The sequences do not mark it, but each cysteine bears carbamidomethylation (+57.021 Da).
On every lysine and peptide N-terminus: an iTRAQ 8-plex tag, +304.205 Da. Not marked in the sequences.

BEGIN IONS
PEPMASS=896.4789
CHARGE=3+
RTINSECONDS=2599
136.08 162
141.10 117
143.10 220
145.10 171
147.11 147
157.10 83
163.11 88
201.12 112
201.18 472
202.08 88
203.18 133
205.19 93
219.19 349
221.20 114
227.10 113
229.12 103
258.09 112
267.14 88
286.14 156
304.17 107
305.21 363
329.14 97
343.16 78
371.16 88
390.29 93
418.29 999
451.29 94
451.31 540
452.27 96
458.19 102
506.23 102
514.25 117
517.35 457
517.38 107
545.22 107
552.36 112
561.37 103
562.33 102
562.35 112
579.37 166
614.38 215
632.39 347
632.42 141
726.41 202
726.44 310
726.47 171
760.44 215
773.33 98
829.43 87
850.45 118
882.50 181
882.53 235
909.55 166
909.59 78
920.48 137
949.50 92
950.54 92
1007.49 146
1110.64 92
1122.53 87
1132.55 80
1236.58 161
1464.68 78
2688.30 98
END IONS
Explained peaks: 418.29 (b1), 451.31 (y1), 305.21 (cleaved tag), 632.39 (b3), 726.44 (y3), 882.53 (y5), 614.38 (b3-H2O), 760.44 (b4), 726.41 (y10++), 579.37 (y2), 1236.58 (b9), 1007.49 (b6), 920.48 (b5), 562.35 (y2-NH3), 304.17 (internal-GVF), 390.29 (a1), 1110.64 (y7), 1122.53 (b7), 343.16 (internal-VDQ), 1464.68 (b11)
Plausible peptides: {"IVDQCSN[Deamidated]GGLDLDIGVFQK": "99%"}
Error: +1.9 ppm; Bonds covered: 13 of 18

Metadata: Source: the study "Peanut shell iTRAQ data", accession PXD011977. Organism(s): Arachis hypogaea. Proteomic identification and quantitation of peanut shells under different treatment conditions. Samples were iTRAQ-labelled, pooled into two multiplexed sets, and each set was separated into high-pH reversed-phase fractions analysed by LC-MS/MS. Sample details: run type: fraction series; material: shell; extract: high-pH reversed-phase peptide fraction; itraq channels: mixed treatment conditions. Digested with trypsin. The data come from TripleTOF 5600.